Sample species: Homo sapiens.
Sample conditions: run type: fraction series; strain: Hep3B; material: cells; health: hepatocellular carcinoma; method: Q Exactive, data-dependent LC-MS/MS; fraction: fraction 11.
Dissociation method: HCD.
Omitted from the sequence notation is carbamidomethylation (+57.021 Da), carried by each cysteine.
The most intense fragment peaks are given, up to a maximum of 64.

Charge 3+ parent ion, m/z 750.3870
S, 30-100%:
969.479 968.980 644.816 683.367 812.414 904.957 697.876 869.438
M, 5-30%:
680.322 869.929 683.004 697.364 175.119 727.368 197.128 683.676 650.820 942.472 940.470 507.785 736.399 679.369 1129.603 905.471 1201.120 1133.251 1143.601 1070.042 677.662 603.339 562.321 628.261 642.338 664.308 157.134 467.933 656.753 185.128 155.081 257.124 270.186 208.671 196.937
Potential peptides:
1) IAQGAANGINFLHENHHIHR (confidence 99%)
PTMs: none
Formula: C98H149N35O27
Theoretical neutral mass: 2248.1362 Da
Backbone bonds with an ion: 11 of 19
Protein match: Interleukin-1 receptor-associated kinase 4 (IRAK4, Q9NWZ3)
Protein's organism: Homo sapiens
Precursor neutral mass: 2248.139 Da
Stretches of unproven order: I1-A2, G8-I9, N10-H13, E14-H16, H17-I18
Ion assignments: 157.134 a2, 175.119 y1, 185.128 b2, 257.124 int. AQG, 562.321 y4, 727.368 y11(2+), 812.414 y13(2+), 869.438 y14(2+), 904.957 y15(2+), 940.470 y16(2+), 942.472 y7, 968.980 y17(2+), 969.479 b18(2+)